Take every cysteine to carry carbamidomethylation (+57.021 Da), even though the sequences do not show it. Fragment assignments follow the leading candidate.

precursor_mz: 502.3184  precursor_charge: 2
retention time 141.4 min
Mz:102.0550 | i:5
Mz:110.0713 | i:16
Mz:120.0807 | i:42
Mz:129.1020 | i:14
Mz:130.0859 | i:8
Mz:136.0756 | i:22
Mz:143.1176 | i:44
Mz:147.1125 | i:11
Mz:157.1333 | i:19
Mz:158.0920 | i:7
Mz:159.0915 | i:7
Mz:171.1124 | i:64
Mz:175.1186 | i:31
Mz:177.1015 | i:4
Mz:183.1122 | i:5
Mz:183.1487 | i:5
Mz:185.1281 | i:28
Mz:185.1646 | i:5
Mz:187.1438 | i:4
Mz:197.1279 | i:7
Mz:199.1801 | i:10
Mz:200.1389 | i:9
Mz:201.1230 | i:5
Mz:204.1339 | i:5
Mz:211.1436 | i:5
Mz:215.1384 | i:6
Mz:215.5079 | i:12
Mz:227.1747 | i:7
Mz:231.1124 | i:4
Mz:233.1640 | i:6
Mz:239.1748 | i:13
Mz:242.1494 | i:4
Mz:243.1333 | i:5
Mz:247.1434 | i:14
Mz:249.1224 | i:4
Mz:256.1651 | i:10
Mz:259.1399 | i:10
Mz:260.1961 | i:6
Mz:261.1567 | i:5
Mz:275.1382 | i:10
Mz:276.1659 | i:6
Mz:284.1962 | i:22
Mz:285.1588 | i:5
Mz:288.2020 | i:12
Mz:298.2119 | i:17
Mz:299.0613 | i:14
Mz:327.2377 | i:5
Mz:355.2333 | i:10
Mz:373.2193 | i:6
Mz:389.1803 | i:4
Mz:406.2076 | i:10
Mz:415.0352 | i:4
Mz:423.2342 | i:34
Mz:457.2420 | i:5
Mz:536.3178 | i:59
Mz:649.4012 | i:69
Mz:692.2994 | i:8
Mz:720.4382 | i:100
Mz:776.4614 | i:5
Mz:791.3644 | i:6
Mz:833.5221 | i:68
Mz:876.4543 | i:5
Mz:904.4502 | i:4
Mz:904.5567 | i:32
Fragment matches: 175.1186: y1, 276.1659: y2, 423.2342: y3, 536.3178: y4, 649.4012: y5, 720.4382: y6, 833.5221: y7, 904.5567: y8, 171.1124: b2, 284.1962: b3, 355.2333: b4, 158.0920: y1-17, 259.1399: y2-17, 406.2076: y3-17, 143.1176: a2, 327.2377: a4, 157.1333: int(AL-28), 185.1281: int(AL), 199.1801: int(LL-28), 227.1747: int(LL), 231.1124: int(FT-18), 233.1640: int(LF-28), 249.1224: int(FT), 256.1651: int(ALA), 261.1567: int(LF), 298.2119: int(LAL), 120.0807: immonium F
Assignment: VALALLFTR
Assignment confidence: 0.99
PTMs: none; Molecular formula: C48H82N12O11; Monoisotopic mass: 1002.6226 Da; Cleavages seen: 8 of 8

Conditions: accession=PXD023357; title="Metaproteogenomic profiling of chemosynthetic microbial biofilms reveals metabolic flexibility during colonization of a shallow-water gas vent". Experimental condition: organism: microbial mat metagenome (Epsilon- and Gammaproteobacteria); material: filamentous microbial biofilm; setting: shallow-water marine gas vent, about 3 m depth; extract: total protein, Laemmli buffer and urea, in-gel trypsin digest; method: label-free nanoLC-MS/MS, C18, Q Exactive HF, data-dependent acquisition. Cleavage enzyme: trypsin.